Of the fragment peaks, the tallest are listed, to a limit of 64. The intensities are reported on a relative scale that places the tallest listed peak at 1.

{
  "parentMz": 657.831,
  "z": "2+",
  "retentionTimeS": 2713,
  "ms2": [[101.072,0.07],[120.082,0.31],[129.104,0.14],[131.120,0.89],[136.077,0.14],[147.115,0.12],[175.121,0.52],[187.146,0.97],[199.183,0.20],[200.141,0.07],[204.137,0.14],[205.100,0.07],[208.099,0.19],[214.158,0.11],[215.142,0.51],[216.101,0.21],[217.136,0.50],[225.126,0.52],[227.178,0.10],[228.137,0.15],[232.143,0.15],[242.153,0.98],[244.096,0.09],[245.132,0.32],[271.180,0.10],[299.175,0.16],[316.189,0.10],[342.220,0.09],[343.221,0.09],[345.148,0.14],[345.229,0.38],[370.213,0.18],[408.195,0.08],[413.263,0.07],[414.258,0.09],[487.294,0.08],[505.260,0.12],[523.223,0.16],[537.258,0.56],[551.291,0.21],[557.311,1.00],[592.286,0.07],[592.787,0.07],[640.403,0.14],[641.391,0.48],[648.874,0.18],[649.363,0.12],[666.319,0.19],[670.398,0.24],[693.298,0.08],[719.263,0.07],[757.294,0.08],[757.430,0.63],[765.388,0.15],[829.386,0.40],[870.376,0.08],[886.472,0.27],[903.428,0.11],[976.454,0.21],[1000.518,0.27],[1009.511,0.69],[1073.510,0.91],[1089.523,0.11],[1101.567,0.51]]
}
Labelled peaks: 242.15 is b2, 1073.51 is y9, 1009.51 is y9-CH4SO, 537.26 is y9++, 225.13 is b2-NH3, 829.39 is y7, 120.08 is immonium F, 976.45 is y8, 551.29 is y5, 666.32 is y6, 523.22 is int PFYD, 765.39 is y7-CH4SO, 129.10 is y1-H2O, 136.08 is immonium Y, 204.14 is y2, 505.26 is y9-CH4SO++, 147.12 is y1, 214.16 is a2, 487.29 is y5-CH4SO, 408.20 is int PFY, 757.29 is int PFYDSM(ox), 101.07 is immonium Q, 592.79 is y10-H2O++ 13C, 592.29 is y10-H2O++
ID: IQPFYDSM(ox)IGK
Estimated probability: 0.99
Share of listed intensity explained: 38%
Bond coverage: 7 of 10
Neutral mass: 1313.647 Da
Order taken from the database: I1-Q2, S7-I9

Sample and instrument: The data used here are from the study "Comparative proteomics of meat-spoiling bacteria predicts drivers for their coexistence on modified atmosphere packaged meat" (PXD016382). The protein sample was treated with trypsin for digestion. How were the spectra acquired? On Q Exactive HF-X, using HCD.